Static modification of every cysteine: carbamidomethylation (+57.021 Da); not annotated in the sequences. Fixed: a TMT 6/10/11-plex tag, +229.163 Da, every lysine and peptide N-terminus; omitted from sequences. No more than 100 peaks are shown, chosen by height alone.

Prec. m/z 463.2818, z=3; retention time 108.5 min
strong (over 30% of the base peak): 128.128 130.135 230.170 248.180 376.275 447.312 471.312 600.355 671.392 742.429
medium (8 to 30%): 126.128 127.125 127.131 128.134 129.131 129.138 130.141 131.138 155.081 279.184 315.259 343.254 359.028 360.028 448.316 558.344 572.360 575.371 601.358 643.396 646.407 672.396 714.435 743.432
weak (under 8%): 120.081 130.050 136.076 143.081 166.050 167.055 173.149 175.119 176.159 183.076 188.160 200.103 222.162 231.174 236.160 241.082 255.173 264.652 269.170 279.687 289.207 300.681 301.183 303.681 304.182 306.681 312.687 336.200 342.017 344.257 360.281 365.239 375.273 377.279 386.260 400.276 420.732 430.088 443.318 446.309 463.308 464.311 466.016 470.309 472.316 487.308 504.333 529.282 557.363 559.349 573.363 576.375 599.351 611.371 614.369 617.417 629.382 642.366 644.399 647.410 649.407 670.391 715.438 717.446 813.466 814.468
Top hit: LQEAAAQAK (prob. 0.99)
Mods: only the fixed ones | Formula: C55[13C]8H108N14[15N]2O18 | Calculated mass: 1386.8237 Da | Precursor mass error: -0.1 ppm | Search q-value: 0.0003 | Species: Homo sapiens | Precursor neutral mass: 1386.824 Da | Order not fixed by the main ion series: none
Peak assignments:
  376.275 y1
  447.312 y2
  575.371 y3
  646.407 y4
  717.446 y5
  343.254 b1
  471.312 b2
  600.355 b3
  671.392 b4
  742.429 b5
  813.466 b6
  557.363 y3-H2O
  558.344 y3-NH3
  629.382 y4-NH3
  315.259 a1
  443.318 a2
  572.360 a3
  643.396 a4
  714.435 a5
  143.081 int(AA)
  200.103 int(AQ)
  230.170 whole tag
  126.128 tag reporter
  127.125 tag reporter
  127.131 tag reporter
  128.128 tag reporter
  128.134 tag reporter
  129.131 tag reporter
  129.138 tag reporter
  130.135 tag reporter
  130.141 tag reporter
  131.138 tag reporter
  231.174 whole tag 13C
  344.257 b1 13C
  377.279 y1 13C
  448.316 y2 13C
  472.316 b2 13C
  559.349 y3-NH3 13C
  573.363 a3 13C
  576.375 y3 13C
  601.358 b3 13C
  644.399 a4 13C
  647.410 y4 13C
  672.396 b4 13C
  715.438 a5 13C
  743.432 b5 13C
  814.468 b6 13C

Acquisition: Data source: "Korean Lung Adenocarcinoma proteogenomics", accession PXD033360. Organism: Homo sapiens. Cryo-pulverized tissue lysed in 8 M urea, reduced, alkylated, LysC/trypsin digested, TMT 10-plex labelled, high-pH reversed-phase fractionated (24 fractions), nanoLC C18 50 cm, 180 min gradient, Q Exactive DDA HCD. Conditions of this sample: material: lung tissue; clinical group: never-smoker lung adenocarcinoma without EGFR or ALK alteration; extract: tryptic peptides, high-pH reversed-phase fraction, global proteome; fraction: 20. Digestion enzyme: trypsin. Mass spectrometer: Q Exactive. Fragmentation method: HCD.